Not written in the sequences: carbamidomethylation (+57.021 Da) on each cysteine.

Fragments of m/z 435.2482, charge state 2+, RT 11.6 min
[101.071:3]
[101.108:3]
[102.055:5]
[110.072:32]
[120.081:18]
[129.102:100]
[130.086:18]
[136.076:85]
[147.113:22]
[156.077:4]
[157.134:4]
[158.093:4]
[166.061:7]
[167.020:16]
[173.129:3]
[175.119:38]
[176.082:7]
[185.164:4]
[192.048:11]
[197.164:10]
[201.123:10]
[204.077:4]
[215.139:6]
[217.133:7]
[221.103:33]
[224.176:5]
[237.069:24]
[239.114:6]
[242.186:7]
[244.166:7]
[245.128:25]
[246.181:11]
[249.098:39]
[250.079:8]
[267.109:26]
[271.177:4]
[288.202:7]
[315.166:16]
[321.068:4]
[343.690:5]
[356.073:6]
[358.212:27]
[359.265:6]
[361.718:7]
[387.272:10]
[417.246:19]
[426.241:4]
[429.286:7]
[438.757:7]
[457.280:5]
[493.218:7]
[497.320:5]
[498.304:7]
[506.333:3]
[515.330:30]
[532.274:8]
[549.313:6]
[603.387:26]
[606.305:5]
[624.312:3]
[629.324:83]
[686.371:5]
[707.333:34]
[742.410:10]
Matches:
1. EHPFLVK - very high, 99%
Mods: none; Matched intensity: 38%; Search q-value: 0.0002; Protein: DNA-dependent protein kinase catalytic subunit (PRKDC, P78527); Species: Homo sapiens; Precursor neutral mass: 868.482 Da; Order not shown by the fragments: E1-H2
Ions assigned: imm K at 101.108; a(1) at 102.055; imm H at 110.072; imm F at 120.081; y(1)-H2O at 129.102; y(1)-NH3 at 130.086; y(1) at 147.113; a(2) at 239.114; y(2) at 246.181; b(2)-H2O at 249.098; b(2) at 267.109; int PFL at 358.212; y(3) at 359.265; precursor-H2O++ at 426.241; int PFLV at 457.280; b(4)-H2O at 493.218; y(4) at 506.333; y(5) at 603.387; b(5)-H2O at 606.305; b(5) at 624.312

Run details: Sample source (organism): Homo sapiens. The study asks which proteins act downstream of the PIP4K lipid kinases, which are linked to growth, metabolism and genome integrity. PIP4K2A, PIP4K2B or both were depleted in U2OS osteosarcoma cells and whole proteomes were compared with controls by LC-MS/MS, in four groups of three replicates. Sample conditions: strain: U2OS; material: cells. Cleavage enzyme: trypsin. For these measurements the instrument was Q Exactive.